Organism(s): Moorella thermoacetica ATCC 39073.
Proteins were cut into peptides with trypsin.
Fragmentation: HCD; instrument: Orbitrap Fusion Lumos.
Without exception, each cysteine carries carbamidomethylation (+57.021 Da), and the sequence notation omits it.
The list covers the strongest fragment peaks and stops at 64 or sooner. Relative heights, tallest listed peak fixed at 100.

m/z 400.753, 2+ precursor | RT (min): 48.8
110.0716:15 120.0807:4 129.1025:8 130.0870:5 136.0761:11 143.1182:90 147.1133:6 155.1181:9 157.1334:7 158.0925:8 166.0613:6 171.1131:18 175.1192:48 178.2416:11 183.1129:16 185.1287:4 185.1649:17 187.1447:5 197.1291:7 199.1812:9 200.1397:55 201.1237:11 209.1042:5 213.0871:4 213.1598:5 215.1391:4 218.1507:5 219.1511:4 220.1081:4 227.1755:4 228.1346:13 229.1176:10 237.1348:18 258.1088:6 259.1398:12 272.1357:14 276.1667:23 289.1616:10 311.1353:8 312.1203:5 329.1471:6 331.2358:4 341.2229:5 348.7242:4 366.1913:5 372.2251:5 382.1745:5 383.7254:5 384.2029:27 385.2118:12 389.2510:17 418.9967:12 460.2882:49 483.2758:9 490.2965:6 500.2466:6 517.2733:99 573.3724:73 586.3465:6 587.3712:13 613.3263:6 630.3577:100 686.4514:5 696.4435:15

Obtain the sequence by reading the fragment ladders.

Precursor record: m/z 400.753 | charge 2+ | neutral mass 799.491 Da.

y ions: C-terminus first, starting mass water plus a proton (19.018):
y1 175.1192: +156.1014 = R
y2 276.1667: +101.0475 = T
y3 389.2510: +113.0843 = L/I
y4 460.2882: +71.0372 = A
y5 573.3724: +113.0842 = L/I
y6 686.4514: +113.0790 = L/I
Step from the final y ion to the whole peptide (MH+): 114.05 = N

The matched sequence, NLLALTR, has a theoretical mass of 799.492 Da. Telling L from I takes more than these masses.

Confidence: firm
Annotation:
- 158.0925: y1-NH3
- 175.1192: y1
- 200.1397: a2
- 228.1346: b2
- 259.1398: y2-NH3
- 276.1667: y2
- 372.2251: y3-NH3
- 389.2510: y3
- 460.2882: y4
- 573.3724: y5
- 686.4514: y6